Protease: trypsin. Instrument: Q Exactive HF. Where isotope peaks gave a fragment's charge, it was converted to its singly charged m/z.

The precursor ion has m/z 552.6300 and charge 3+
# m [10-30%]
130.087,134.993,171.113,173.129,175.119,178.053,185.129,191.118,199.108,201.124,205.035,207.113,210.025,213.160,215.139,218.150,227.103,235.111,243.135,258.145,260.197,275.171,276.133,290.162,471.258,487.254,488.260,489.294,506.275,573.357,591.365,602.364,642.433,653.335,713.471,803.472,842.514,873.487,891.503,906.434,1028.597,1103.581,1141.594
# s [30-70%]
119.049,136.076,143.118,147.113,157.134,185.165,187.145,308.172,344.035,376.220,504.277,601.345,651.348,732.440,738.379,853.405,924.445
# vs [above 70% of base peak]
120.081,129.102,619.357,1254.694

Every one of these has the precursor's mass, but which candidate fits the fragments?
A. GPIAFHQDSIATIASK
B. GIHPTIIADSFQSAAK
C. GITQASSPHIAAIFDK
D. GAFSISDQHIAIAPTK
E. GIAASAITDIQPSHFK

GIHPTIIADSFQSAAK, labeled B.

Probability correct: 0.99
Labelled peaks: 619.357 -> b6 | 120.081 -> immonium F | 129.102 -> y1-H2O | 308.172 -> b3 | 853.405 -> y8 | 147.113 -> y1 | 187.145 -> internal TI-CO | 738.379 -> y7 | 157.134 -> internal IA-CO | 601.345 -> b6-H2O | 732.440 -> b7 | 376.220 -> y4 | 143.118 -> a2 | 924.445 -> y9 | 504.277 -> y5 | 651.348 -> y6 | 185.129 -> internal IA | 130.087 -> y1-NH3 | 215.139 -> internal TI | 199.108 -> internal PT | 506.275 -> b5 | 591.365 -> a6 | 488.260 -> b5-H2O | 201.124 -> y2-NH3 | 290.162 -> b3-H2O | 487.254 -> y5-NH3 | 906.434 -> y9-H2O | 171.113 -> b2 | 218.150 -> y2 | 803.472 -> b8 | 276.133 -> internal FQ